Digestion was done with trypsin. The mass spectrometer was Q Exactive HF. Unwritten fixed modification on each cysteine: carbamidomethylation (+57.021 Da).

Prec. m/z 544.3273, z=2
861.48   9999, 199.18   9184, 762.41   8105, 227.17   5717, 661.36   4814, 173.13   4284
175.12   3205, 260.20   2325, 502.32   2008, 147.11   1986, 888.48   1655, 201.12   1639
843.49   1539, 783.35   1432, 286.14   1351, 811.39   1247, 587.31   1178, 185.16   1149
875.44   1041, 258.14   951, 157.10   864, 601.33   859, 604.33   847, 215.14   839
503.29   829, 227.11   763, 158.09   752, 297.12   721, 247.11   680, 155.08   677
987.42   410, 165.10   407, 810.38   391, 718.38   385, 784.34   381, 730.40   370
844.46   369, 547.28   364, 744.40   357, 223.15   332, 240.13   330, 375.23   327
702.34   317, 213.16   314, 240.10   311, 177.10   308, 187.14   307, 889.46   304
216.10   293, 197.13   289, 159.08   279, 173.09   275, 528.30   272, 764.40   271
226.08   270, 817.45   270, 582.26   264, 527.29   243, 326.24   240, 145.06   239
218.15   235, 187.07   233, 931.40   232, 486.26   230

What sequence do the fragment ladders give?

Precursor: m/z 544.3273; charge: 2+; neutral mass: 1086.640 Da.

The y-ion series, read from the C-terminus, with a start of 19.018 (water plus a proton):
y1 175.12: +156.10 = R
y? 503.29: +328.17 = a gap of unknown composition
y? 604.33: +101.04 = T
y? 661.36: +57.03 = G
y? 762.41: +101.05 = T
y? 861.48: +99.07 = V
From the end of the y ladder to the whole peptide (MH+): 226.17 = possibly L/I + L/I

From the N-terminus, the b series, with one proton (1.007) as its origin:
b2 227.17: +226.16 = possibly L/I + L/I
b3 326.24: +99.07 = V

So far the sequence reads [226.16 Da]VTGT[328.17 Da]R, with masses in place of the unread parts.

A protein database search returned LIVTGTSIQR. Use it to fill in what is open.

226.16 Da is LI, whose residues add up to 226.168.
328.17 Da is SIQ, whose residues add up to 328.175.
Total: 1086.640 Da calculated, 1086.640 Da from the precursor.

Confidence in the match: 99%
Peak labels: y1-NH3 = 158.09, internal TG = 159.08, internal VT-CO = 173.13, y1 = 175.12, internal IV-CO = 185.16, a2 = 199.18, internal VT = 201.12, internal IV = 213.16, b2 = 227.17, internal VTG-H2O = 240.13, internal VTG = 258.14, b3 = 326.24, y4 = 503.29, y5-NH3 = 587.31, y5 = 604.33, y6 = 661.36, y7-H2O = 744.40, y7 = 762.41, y8 = 861.48